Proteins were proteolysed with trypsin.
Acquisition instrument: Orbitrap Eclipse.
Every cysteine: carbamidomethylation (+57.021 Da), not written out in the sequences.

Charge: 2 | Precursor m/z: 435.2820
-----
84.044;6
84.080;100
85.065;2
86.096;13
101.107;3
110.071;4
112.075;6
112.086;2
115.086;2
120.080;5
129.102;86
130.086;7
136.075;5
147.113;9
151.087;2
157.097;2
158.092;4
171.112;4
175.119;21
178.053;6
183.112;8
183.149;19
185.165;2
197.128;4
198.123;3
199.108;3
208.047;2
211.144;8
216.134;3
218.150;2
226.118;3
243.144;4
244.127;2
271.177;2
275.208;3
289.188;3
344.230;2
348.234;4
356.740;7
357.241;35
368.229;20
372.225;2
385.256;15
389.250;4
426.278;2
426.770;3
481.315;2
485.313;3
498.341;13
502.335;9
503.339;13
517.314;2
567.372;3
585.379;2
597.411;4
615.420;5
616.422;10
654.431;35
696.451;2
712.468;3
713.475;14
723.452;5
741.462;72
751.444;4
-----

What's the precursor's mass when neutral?
868.549 Da, calculated as (m/z − 1.00728) × 2.

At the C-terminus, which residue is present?
R, arginine.

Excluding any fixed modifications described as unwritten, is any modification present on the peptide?
No reportable modification.

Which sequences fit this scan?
{"KSGVIPLR": 0.99}

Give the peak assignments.
175.12 = y1 | 385.26 = y3 | 498.34 = y4 | 597.41 = y5 | 654.43 = y6 | 741.46 = y7 | 216.13 = b2 | 372.23 = b4 | 485.31 = b5 | 158.09 = y1-NH3 | 271.18 = y2-NH3 | 368.23 = y3-NH3 | 481.32 = y4-NH3 | 723.45 = y7-H2O | 198.12 = b2-H2O | 199.11 = b2-NH3 | 101.11 = a1 | 344.23 = a4 | 426.28 = precursor-H2O(2+) | 426.77 = precursor-NH3(2+) | 226.12 = int SGV-H2O | 244.13 = int SGV | 84.08 = imm(K-NH3) | 86.10 = imm(L/I) | 112.09 = imm(R-NH3)

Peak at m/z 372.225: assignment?
m/z 372.225 is due to b4, that is, the first 4 residues (KSGV), charge 1+.

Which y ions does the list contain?
y1, y3, y4, y5, y6 and y7.